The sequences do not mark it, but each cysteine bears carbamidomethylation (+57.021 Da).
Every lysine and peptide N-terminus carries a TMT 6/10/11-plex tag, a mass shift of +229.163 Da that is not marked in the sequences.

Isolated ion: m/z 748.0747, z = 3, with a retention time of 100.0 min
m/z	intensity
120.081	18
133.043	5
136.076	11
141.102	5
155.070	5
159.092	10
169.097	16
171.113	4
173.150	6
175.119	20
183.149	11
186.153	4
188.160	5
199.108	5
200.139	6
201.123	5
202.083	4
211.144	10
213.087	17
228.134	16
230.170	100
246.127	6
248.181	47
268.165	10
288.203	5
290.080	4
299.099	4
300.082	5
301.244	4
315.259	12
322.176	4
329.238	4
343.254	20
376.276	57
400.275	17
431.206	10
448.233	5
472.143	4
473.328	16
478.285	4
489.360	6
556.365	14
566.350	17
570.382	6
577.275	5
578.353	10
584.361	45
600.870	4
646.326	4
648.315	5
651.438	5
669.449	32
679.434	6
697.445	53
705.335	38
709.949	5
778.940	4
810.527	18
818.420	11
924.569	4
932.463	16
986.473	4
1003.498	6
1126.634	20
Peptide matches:
- IGPSILNSDLANLGAECLR	99%
Chemical formula: C93[13C]4H165N26[15N]O31S
Explained intensity: 57%
Cleavages seen: 16 of 18
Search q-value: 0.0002
Protein's organism: Mus musculus
Peak annotations:
- y1, 175.119
- y2, 288.203
- y3, 448.233
- y4, 577.275
- y5, 648.315
- y6, 705.335
- y7, 818.420
- y8, 932.463
- y9, 1003.498
- b1, 343.254
- b2, 400.275
- b4, 584.361
- b5, 697.445
- b6, 810.527
- b7, 924.569
- b9, 1126.634
- y3-17, 431.206
- y9-17, 986.473
- b4-18, 566.350
- b5-18, 679.434
- a1, 315.259
- a4, 556.365
- a5, 669.449
- imm C(cam), 133.043
- whole tag, 230.170

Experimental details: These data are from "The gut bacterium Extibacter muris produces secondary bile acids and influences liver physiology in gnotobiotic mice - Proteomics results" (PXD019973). Species sampled: Mus musculus. The sample: material: liver. The peptides result from digestion with trypsin. For these measurements the instrument was Q Exactive HF.